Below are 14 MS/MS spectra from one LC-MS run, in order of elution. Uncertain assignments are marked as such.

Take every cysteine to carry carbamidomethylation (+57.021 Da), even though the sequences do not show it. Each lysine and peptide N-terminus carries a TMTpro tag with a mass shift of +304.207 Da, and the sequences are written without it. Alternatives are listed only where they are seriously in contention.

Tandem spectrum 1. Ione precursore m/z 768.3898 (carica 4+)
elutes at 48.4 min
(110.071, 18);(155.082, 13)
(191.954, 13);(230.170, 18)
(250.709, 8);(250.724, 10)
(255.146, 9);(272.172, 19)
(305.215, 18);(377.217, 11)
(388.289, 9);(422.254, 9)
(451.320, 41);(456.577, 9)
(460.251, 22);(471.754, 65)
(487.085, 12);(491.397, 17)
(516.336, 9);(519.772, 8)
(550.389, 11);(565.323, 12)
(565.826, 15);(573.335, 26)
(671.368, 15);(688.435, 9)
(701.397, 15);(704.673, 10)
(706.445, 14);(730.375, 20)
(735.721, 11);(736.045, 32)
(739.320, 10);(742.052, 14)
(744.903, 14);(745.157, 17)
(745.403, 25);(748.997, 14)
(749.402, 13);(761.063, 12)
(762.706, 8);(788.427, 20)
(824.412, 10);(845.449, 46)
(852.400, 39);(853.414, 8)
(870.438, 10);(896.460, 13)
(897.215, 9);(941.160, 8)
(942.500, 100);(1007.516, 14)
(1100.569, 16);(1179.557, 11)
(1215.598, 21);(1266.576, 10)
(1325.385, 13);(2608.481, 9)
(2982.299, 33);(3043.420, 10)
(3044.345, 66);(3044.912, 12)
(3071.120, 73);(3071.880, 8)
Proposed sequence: RS(ph)KS(ph)PASTSSVNGTPGSQLSTPR [0.75] / anything else [0.25]
Matched peaks:
y(2)-NH3	255.146
y(2)	272.172
tag ion	305.215
y(4)	460.251
y(9)²⁺	471.754
b(4)-H3PO4²⁺	565.323
b(4)-H3PO4²⁺ 13C	565.826
y(5)	573.335
y(6)	701.397
y(7)	788.427
y(8)	845.449
y(9)	942.500
y(11)	1100.569

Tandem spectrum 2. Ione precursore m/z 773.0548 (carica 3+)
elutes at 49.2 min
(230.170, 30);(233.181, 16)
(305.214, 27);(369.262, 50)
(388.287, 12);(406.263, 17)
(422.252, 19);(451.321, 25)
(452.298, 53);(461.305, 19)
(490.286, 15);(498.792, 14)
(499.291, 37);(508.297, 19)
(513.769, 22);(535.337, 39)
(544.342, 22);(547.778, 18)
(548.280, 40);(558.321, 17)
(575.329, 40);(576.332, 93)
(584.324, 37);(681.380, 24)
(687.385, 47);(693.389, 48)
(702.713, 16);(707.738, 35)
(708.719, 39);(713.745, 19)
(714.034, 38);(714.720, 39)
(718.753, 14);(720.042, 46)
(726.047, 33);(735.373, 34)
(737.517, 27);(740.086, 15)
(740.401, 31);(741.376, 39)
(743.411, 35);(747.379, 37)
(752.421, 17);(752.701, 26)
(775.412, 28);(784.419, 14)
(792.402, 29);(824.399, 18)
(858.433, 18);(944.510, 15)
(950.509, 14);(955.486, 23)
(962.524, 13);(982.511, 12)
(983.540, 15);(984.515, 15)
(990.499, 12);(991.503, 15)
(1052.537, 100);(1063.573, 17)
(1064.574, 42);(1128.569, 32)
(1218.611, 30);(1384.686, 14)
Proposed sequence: KPS(ph)PS(ph)PPPPTATESR [0.90]
Modifications: phosphorylation on S3 and phosphorylation on S5 | Residues the ladder does not order: P2-S5, P8-R15
Matched peaks:
tag ion	305.214
b(1)²⁺	369.262
b(3)-H3PO4²⁺	452.298
b(5)-H3PO4²⁺	584.324
b(7)-H3PO4²⁺	681.380
b(1)	737.517
parent-H3PO4³⁺	740.401
y(8)	858.433
y(9)	955.486
y(10)	1052.537
y(12)-H3PO4	1218.611

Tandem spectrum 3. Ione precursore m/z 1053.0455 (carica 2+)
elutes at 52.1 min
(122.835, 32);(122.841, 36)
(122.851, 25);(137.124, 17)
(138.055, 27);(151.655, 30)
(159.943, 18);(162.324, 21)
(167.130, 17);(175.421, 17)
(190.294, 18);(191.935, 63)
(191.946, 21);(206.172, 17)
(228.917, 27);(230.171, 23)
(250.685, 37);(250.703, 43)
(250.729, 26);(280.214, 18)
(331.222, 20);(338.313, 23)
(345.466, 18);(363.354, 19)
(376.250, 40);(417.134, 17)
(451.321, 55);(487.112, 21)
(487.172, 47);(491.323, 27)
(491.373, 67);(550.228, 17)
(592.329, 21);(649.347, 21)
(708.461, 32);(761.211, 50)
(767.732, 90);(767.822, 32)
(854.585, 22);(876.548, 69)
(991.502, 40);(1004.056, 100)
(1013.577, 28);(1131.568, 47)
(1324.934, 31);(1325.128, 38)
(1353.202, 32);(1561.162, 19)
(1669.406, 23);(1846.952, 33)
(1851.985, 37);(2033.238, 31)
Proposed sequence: ASEGPSSAAS(ph)PAGTVK [0.90]
Modifications: phosphorylation on S10 | Residues the ladder does not order: S2-E3, P5-A8, A9-S10, P11-A12, G13-V15
Matched peaks:
b(1)	376.250
y(1)	451.321
b(3)	592.329
b(4)	649.347
y(4)	708.461
y(6)	876.548
b(8)	991.502
parent-H3PO4²⁺	1004.056
b(10)-H3PO4	1131.568

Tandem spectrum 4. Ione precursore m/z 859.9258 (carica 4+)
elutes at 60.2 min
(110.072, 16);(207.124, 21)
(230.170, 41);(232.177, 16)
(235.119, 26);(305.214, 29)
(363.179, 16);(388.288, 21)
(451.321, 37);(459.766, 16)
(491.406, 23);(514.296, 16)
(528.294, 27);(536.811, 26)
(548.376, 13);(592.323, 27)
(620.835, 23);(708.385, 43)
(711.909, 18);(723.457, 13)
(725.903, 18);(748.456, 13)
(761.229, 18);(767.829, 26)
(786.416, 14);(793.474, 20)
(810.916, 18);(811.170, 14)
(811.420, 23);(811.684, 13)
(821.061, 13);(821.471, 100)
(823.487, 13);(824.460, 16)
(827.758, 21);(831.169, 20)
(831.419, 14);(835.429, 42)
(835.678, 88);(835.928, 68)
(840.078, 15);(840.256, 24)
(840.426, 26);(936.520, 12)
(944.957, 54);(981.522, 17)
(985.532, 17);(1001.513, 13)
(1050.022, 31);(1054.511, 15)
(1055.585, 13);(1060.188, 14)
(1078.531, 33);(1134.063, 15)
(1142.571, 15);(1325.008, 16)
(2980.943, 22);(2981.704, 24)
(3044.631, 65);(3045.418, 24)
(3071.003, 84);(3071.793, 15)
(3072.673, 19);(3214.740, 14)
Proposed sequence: GSTTGLPHQGPLPQEDS(ph)EERPCVEK [0.90]
Modifications: phosphorylation on S17 | Residues the ladder does not order: G1-G5, P7-H8, P11-L12, P13-R20, P21-E24
Matched peaks:
immonium H	110.072
tag ion	305.214
int PHQ	363.179
y(1)	451.321
b(8)²⁺	528.294
b(9)²⁺	592.323
b(10)²⁺	620.835
b(5)	708.385
b(12)²⁺	725.903
a(6)	793.474
b(6)	821.471
parent-H3PO4⁴⁺	835.429
parent-H3PO4⁴⁺ 13C	835.678
parent-H3PO4⁴⁺ 13C2	835.928
y(5)	936.520
y(13)-H3PO4²⁺	944.957
y(15)-H3PO4²⁺	1050.022
b(8)	1055.585
y(16)-H3PO4²⁺	1078.531
y(17)-H3PO4²⁺	1142.571

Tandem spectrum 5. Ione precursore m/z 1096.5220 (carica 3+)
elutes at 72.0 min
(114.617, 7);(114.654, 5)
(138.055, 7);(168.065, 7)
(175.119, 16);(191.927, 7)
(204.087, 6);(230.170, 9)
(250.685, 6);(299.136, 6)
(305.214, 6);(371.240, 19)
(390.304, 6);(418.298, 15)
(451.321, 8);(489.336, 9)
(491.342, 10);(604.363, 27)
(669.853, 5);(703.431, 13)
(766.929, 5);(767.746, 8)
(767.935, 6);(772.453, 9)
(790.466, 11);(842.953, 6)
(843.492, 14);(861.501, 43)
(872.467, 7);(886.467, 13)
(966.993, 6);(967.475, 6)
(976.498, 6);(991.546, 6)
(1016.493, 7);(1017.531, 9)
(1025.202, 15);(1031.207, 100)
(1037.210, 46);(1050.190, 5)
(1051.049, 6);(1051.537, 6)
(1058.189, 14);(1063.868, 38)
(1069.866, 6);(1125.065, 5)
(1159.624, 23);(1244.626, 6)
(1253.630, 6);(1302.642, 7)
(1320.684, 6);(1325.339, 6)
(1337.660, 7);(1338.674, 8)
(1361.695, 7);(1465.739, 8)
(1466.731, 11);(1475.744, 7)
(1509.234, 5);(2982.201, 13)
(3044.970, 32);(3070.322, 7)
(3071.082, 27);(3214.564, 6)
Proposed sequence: LADVSAPSGGPPPPHS(ph)PYSGPPSRGS(ph)PVR [0.55] / LADVSAPSGGPPPPHS(ph)PYSGPPS(ph)RGSPVR [0.15] / LADVSAPSGGPPPPHSPYS(ph)GPPSRGS(ph)PVR [0.10] / anything else [0.20]
Positional isomers that this scan does not fully resolve.
Matched peaks for the leading candidate:
y(1)	175.119
int PSGG	299.136
tag ion	305.214
y(3)	371.240
a(1)	390.304
b(1)	418.298
b(2)	489.336
b(3)	604.363
y(13)-H3PO4²⁺	669.853
b(4)	703.431
b(5)-H2O	772.453
b(5)	790.466
b(15)²⁺	842.953
b(6)-H2O	843.492
b(6)	861.501
y(10)-H3PO4	991.546
parent-H3PO4³⁺	1063.868
b(10)	1159.624

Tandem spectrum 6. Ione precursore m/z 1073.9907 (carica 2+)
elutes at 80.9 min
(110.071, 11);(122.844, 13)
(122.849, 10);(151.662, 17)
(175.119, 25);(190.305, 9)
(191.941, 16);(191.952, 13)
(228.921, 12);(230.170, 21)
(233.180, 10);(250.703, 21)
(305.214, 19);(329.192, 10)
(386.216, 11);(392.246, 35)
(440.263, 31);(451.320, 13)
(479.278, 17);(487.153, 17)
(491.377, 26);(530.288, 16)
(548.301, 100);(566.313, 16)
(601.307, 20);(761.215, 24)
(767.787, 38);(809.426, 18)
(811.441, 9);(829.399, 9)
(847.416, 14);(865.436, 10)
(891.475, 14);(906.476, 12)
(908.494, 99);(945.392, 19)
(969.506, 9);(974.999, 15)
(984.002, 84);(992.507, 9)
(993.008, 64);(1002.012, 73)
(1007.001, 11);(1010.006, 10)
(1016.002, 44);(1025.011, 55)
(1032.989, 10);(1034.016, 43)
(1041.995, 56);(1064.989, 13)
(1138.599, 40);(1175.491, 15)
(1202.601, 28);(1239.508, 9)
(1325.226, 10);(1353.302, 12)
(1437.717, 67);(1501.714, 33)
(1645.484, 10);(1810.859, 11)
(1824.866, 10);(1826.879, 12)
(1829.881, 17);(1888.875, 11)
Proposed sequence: SSS(ph)PSDFM(ox)PPLSQGPGR [0.85] / SSSPS(ph)DFM(ox)PPLSQGPGR [0.15]
Positional isomers that this scan does not fully resolve.
Modifications: phosphorylation on S3 and oxidation on M8 | Residues the ladder does not order: P4-D6, F7-M8, P10-L11, S12-Q13, P15-G16
Matched peaks for the leading candidate:
y(1)	175.119
tag ion	305.214
y(3)	329.192
y(4)	386.216
b(1)	392.246
b(2)	479.278
b(3)-H3PO4	548.301
y(6)	601.307
y(8)	811.441
y(16)-H3PO4²⁺	829.399
b(6)-H3PO4	847.416
y(9)-NH3	891.475
y(9)	908.494
b(6)	945.392
parent-H3PO4²⁺	1025.011
parent-CH4SO²⁺	1041.995
parent-H2O²⁺	1064.989
y(11)-CH4SO	1138.599
b(8)-CH4SO	1175.491
y(11)	1202.601
b(8)	1239.508
y(14)-CH4SO	1437.717
y(14)	1501.714

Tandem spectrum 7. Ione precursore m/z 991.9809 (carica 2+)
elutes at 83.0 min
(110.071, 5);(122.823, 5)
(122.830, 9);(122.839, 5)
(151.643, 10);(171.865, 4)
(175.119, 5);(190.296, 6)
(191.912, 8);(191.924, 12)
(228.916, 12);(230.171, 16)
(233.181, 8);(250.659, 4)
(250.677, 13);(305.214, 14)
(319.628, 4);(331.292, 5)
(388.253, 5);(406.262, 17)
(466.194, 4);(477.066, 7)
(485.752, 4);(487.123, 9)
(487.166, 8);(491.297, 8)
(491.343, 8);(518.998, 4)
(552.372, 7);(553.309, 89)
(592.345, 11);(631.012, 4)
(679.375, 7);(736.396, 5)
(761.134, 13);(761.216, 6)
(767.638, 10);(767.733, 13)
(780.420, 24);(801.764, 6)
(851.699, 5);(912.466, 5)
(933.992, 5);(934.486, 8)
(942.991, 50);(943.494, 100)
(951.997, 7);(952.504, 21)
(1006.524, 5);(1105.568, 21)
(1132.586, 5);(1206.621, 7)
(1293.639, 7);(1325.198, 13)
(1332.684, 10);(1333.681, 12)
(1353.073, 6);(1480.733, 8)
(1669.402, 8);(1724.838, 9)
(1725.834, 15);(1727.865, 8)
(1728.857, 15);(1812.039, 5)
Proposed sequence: TWSTPEVTGS(ph)PPSPR [0.90] / TWSTPEVT(ph)GSPPSPR [0.10]
Positional isomers that this scan does not fully resolve.
Modifications: phosphorylation on S10 | Residues the ladder does not order: P5-E6, G9-S10, P11-P14
Matched peaks for the leading candidate:
y(1)	175.119
tag ion	305.214
b(1)	406.262
y(5)	553.309
b(2)	592.345
b(3)	679.375
b(4)	780.420
parent-H3PO4²⁺	942.991
parent-H3PO4²⁺ 13C	943.494
b(6)	1006.524
b(7)	1105.568
b(8)	1206.621
y(13)-H3PO4	1293.639
b(10)-H3PO4	1332.684
b(10)-H3PO4 13C	1333.681

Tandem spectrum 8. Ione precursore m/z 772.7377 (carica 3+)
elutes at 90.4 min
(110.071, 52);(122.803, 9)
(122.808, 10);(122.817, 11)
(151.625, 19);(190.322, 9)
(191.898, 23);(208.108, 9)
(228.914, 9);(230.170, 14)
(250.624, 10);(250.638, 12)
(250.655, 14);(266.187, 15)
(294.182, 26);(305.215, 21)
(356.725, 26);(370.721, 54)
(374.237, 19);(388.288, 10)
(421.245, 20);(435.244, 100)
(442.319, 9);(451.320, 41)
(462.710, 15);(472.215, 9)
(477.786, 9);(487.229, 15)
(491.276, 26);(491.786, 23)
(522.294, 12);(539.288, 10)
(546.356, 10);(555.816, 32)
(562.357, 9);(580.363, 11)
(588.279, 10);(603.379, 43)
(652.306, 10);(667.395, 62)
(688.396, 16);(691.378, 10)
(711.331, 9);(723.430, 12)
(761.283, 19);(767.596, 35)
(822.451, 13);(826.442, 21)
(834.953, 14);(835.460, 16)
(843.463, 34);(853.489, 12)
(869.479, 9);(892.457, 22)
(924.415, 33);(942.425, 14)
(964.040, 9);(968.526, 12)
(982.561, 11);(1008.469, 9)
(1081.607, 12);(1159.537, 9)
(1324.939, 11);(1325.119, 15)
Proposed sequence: S(ph)PTGNTPPVIDSVSEK [0.99]
Modifications: phosphorylation on S1 | Residues the ladder does not order: P2-T6, P7-V9, S12-V13
Matched peaks:
tag ion	305.215
y(1)	451.320
b(1)	472.215
y(2)-H2O	562.357
y(2)	580.363
b(3)-H2O	652.306
y(3)	667.395
y(5)	853.489
b(6)-H2O	924.415
b(6)	942.425
y(6)	968.526
y(7)	1081.607

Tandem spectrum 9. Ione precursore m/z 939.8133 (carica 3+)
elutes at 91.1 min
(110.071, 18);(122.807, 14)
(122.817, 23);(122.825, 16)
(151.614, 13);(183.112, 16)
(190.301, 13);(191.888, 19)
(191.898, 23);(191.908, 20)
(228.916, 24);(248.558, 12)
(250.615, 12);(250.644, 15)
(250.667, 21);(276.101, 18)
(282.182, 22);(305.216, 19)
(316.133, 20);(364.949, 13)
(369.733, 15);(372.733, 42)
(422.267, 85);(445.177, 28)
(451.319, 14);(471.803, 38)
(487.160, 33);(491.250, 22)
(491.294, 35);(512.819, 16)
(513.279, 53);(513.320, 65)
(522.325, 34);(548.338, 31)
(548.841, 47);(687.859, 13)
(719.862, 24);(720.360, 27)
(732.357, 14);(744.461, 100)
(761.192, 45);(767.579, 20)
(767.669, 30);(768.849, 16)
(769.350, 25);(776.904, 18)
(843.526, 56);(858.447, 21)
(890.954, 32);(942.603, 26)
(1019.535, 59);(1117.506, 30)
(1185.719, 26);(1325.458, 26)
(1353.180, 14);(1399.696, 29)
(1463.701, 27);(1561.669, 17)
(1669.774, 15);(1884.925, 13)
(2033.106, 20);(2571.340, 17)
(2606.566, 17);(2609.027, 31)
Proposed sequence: AATPVVVTAAAPAM(ox)EPGPSVS(ph)PGPSR [0.80] / AATPVVVTAAAPAM(ox)EPGPS(ph)VSPGPSR [0.10]
Positional isomers that this scan does not fully resolve.
Matched peaks for the leading candidate:
tag ion	305.216
int PAM(ox)	316.133
int PAM(ox)E	445.177
y(5)	513.279
b(3)	548.338
y(15)-H3PO4²⁺	732.357
b(5)	744.461
b(6)	843.526
b(7)	942.603
y(11)-H3PO4	1019.535
y(11)	1117.506
b(10)	1185.719
y(15)-H3PO4	1463.701
y(15)	1561.669

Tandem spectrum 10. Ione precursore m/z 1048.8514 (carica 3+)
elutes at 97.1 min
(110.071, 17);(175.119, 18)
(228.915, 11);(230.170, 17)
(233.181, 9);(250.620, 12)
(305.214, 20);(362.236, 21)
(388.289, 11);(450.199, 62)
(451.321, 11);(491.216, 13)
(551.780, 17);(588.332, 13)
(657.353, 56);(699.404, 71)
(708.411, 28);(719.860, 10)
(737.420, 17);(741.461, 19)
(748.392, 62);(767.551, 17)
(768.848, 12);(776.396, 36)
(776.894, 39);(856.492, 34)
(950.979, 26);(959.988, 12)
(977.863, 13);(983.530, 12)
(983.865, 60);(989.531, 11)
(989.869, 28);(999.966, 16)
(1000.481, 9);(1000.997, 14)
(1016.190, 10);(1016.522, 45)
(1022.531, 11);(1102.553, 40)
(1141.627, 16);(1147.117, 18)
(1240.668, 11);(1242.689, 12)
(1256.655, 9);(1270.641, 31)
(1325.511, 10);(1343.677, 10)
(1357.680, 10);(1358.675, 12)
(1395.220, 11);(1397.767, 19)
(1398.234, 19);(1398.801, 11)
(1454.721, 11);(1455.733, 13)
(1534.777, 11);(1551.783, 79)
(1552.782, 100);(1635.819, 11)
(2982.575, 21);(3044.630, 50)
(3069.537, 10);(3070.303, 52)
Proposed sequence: GPES(ph)PQKT(ph)PPSPAPPSFEEQLR [0.90]
Modifications: phosphorylation on S4 and phosphorylation on T8 | Residues the ladder does not order: P2-E3, S4-T8, P12-A13, P14-L21
Matched peaks:
y(1)	175.119
tag ion	305.214
b(1)	362.236
y(9)²⁺	551.780
b(3)	588.332
b(4)-H3PO4	657.353
b(8)-H3PO4²⁺	748.392
y(14)²⁺	776.396
y(14)²⁺ 13C	776.894
parent-H3PO4³⁺	1016.190
y(9)	1102.553
y(11)	1270.641
y(12)	1357.680
y(12) 13C	1358.675
y(13)	1454.721
y(13) 13C	1455.733
y(14)	1551.783
y(14) 13C	1552.782

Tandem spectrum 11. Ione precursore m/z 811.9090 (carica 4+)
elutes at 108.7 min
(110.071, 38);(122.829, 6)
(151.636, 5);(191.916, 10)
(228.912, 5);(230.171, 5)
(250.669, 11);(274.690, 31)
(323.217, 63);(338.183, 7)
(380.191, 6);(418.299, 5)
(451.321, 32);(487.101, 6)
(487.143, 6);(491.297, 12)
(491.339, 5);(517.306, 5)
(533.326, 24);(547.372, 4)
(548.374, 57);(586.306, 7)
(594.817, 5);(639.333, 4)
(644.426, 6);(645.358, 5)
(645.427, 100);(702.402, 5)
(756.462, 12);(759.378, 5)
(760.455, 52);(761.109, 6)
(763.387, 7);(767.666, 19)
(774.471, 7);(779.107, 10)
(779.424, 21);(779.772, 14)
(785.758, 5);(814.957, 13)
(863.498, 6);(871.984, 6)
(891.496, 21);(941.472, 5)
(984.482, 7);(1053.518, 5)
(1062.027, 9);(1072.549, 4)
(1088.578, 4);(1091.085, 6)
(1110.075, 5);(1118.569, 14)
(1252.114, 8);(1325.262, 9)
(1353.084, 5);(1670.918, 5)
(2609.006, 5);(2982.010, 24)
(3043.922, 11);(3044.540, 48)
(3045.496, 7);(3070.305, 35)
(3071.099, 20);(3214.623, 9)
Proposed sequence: LDLNMLS(ph)DSENPQHLELHEPPK [0.90] / LDLNMLSDS(ph)ENPQHLELHEPPK [0.05]
Positional isomers that this scan does not fully resolve.
Modifications: phosphorylation on S7 | Residues the ladder does not order: L3-N4, L6-E10, P12-Q13, H14-H18
Matched peaks for the leading candidate:
immonium H	110.071
y(2)²⁺	274.690
y(3)²⁺	323.217
int HLE	380.191
b(1)	418.299
y(1)	451.321
b(2)	533.326
y(2)	548.374
y(3)	645.427
y(9)²⁺	702.402
y(4)-H2O	756.462
b(4)	760.455
y(4)	774.471
y(11)²⁺	814.957
a(5)	863.498
y(12)²⁺	871.984
b(5)	891.496
b(16)-H3PO4²⁺	1062.027
b(17)-H3PO4²⁺	1118.569

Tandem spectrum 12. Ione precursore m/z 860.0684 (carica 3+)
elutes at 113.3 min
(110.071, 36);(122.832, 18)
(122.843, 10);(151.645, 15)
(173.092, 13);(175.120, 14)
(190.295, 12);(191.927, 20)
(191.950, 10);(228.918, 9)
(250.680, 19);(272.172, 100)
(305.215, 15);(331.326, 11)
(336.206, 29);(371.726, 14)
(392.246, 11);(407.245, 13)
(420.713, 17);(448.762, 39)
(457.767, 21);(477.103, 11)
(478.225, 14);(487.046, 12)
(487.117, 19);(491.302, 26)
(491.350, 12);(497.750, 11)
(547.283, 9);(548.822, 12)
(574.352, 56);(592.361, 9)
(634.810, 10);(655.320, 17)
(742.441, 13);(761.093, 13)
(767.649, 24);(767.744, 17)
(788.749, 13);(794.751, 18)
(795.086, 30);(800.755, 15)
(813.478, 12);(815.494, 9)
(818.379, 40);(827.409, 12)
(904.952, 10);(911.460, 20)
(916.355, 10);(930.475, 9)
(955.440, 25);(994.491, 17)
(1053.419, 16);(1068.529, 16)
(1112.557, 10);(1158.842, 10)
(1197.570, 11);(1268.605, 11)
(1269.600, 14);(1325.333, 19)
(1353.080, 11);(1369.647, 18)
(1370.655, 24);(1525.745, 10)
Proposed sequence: SLS(ph)PAATVTAELHYEQGS(ph)PR [0.98]
Modifications: phosphorylation on S3 and phosphorylation on S18 | Residues the ladder does not order: L2-A6, T7-L12, Y14-S18
Matched peaks:
immonium H	110.071
int AT	173.092
y(1)	175.120
y(2)	272.172
tag ion	305.215
b(1)	392.246
y(8)-H3PO4²⁺	478.225
b(3)-H3PO4	574.352
y(11)-H3PO4²⁺	634.810
y(6)-H3PO4	655.320
b(5)-H3PO4	742.441
b(6)-H3PO4	813.478
y(7)-H3PO4	818.379
parent-H3PO4³⁺	827.409
y(17)-H3PO4²⁺	904.952
b(6)	911.460
y(7)	916.355
y(8)-H3PO4	955.440
b(7)-H2O	994.491
y(8)	1053.419
y(9)-H3PO4	1068.529
y(10)-H3PO4	1197.570
y(11)-H3PO4	1268.605
y(11)-H3PO4 13C	1269.600
y(12)-H3PO4	1369.647
y(12)-H3PO4 13C	1370.655

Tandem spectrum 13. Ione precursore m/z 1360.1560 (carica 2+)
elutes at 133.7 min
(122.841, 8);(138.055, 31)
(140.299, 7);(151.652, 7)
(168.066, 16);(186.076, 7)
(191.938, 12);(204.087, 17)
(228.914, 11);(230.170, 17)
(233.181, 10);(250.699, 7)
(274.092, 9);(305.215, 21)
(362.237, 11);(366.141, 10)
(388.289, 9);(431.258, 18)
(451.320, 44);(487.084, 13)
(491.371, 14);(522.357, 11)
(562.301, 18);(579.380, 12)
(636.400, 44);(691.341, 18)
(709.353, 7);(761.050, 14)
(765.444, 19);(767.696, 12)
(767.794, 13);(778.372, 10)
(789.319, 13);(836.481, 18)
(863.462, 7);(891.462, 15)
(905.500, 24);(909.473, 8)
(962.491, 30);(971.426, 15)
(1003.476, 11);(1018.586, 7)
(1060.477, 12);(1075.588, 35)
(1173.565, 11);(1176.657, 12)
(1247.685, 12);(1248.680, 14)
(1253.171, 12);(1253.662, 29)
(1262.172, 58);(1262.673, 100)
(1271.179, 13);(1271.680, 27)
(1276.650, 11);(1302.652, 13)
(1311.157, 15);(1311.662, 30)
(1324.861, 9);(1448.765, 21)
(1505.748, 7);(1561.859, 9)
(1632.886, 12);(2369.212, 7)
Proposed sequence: GS(ph)MESLALSNATGLS(ph)AEGGAK [0.99]
Modifications: phosphorylation on S2 and phosphorylation on S15 | Residues the ladder does not order: S2-E4, S5-A7, S9-L14
Matched peaks:
tag ion	305.215
b(1)	362.237
b(2)-H3PO4	431.258
y(1)	451.320
y(2)	522.357
b(3)-H3PO4	562.301
y(3)	579.380
y(4)	636.400
b(4)-H3PO4	691.341
y(5)	765.444
b(5)-H3PO4	778.372
b(4)	789.319
y(6)	836.481
b(6)-H3PO4	891.462
y(7)-H3PO4	905.500
b(7)-H3PO4	962.491
b(6)-H2O	971.426
y(7)	1003.476
y(8)-H3PO4	1018.586
b(7)	1060.477
b(8)-H3PO4	1075.588
b(8)	1173.565
y(10)-H3PO4	1176.657
y(11)-H3PO4	1247.685
y(11)-H3PO4 13C	1248.680
b(10)-H3PO4	1276.650
parent-H3PO4²⁺	1311.157
parent-H3PO4²⁺ 13C	1311.662
y(14)-H3PO4	1561.859
y(15)-H3PO4	1632.886

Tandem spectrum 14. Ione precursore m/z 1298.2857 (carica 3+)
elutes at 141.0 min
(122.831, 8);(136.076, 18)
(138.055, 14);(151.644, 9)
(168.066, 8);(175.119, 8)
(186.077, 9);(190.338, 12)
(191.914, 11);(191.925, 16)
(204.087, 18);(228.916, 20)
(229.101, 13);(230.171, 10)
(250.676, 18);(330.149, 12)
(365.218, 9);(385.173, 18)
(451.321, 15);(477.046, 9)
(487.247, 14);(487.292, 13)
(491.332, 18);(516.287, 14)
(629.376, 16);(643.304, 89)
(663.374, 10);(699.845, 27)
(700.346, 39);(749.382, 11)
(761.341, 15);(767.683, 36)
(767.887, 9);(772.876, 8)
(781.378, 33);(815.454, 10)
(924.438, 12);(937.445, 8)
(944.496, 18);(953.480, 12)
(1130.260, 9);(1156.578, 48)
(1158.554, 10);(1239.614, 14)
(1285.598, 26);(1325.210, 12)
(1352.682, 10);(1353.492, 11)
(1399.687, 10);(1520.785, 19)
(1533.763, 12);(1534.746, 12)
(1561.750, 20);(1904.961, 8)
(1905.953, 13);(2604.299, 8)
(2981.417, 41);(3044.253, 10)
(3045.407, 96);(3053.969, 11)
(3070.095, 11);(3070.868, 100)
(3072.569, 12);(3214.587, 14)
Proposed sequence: RSDSYQEDIYPMTPGTEPALT(ph)PDEWLGGINR [0.99]
Modifications: phosphorylation on T21 | Residues the ladder does not order: R1-D3, S4-D8, P11-T21, P22-D23, G27-N30
Matched peaks:
immonium Y	136.076
y(1)	175.119
int PM	229.101
int PMT	330.149
int PGTE	385.173
y(5)	516.287
y(6)	629.376
b(8)²⁺	643.304
b(3)	663.374
b(9)²⁺	699.845
b(9)²⁺ 13C	700.346
b(10)²⁺	781.378
y(7)	815.454
y(8)	944.496
y(10)	1156.578
y(11)-H3PO4	1239.614
b(8)	1285.598
y(14)-H3PO4	1520.785
a(10)	1533.763
b(10)	1561.750
y(18)-H3PO4	1904.961
y(18)-H3PO4 13C	1905.953

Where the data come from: Sample source (organism): Mus musculus. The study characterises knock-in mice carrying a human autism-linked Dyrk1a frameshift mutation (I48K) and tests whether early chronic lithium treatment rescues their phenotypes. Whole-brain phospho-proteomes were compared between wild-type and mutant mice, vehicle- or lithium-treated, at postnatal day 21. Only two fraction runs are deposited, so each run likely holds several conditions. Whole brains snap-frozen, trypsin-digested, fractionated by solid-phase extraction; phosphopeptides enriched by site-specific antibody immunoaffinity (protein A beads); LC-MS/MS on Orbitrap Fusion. Sample conditions: material: whole brain; time: postnatal day 21; extract: phosphopeptide immunoaffinity enrichment. Peptides were generated by digestion with trypsin. Recorded with HCD fragmentation (instrument: Orbitrap Fusion).